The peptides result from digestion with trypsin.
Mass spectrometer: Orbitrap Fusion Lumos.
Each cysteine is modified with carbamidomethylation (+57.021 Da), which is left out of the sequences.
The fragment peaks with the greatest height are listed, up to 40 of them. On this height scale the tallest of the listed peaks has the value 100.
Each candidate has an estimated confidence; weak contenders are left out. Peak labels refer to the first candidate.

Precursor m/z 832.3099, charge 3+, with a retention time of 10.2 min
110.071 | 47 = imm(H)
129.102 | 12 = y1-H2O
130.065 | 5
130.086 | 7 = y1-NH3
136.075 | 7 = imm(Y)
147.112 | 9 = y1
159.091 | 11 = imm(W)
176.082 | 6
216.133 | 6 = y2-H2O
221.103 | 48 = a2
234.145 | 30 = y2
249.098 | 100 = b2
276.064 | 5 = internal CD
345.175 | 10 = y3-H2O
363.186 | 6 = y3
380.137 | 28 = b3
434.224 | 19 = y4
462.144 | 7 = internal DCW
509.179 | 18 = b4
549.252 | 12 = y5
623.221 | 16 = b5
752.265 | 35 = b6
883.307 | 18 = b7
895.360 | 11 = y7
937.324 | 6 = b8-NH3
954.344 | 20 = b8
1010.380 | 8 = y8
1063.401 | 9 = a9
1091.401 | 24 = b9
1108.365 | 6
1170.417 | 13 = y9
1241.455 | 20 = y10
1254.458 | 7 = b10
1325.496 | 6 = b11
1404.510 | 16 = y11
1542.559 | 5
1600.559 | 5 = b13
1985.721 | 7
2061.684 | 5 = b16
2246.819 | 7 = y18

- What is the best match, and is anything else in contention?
  [-17.0265]-QHMENEMAHYACDCWDAESK
Match probability: 99%
Not ruled out: none found

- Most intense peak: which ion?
  The annotation at m/z 249.098 is b2, which stands for the first 2 residues (QH), charge 1+.

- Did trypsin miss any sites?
  No.

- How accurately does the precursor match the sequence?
  The theoretical m/z is 832.3100, which gives an error of -0.2 ppm.

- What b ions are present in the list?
  b2, b3, b4, b5, b6, b7, b8, b9, b10, b11, b13 and b16.